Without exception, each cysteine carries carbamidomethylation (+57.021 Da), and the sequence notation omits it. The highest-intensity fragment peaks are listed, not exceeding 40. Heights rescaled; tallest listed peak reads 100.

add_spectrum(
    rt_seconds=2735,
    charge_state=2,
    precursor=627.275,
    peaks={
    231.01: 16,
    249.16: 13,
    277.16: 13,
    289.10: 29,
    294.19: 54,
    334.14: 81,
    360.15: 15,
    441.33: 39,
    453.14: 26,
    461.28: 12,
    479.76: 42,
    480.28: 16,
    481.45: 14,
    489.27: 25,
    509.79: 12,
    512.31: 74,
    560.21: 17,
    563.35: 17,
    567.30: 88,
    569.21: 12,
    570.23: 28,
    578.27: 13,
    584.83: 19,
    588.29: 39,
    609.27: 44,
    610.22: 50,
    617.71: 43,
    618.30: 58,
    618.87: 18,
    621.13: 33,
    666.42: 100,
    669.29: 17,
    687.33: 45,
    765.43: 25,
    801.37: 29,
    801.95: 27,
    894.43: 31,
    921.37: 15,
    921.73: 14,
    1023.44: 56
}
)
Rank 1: TEEEVVNM[Oxidation]MR
Estimated probability: 60%
Competing matches: TEEEVVNMM[Oxidation]R, 40%
Precursor neutral mass: 1252.535 Da
Assigned peaks (best match):
231.01  b2
289.10  y2-NH3
334.14  y5++
360.15  b3
453.14  y3
461.28  a4
489.27  b4
512.31  y8++
567.30  y4
570.23  b5-H2O
588.29  b5
618.30  prec-H2O++
666.42  y5
669.29  b6-H2O
687.33  b6
765.43  y6
801.37  b7
894.43  y7
1023.44  y8

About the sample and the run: This sample is of Prymnesium parvum origin. Sample details: strain: 12B1; material: lyophilized cell pellet; extract: tryptic peptides (urea/SDS lysate). For digestion, trypsin was used. Spectra from Orbitrap Fusion, fragmentation method CID. The fragment scans are low resolution (about ±0.5 m/z).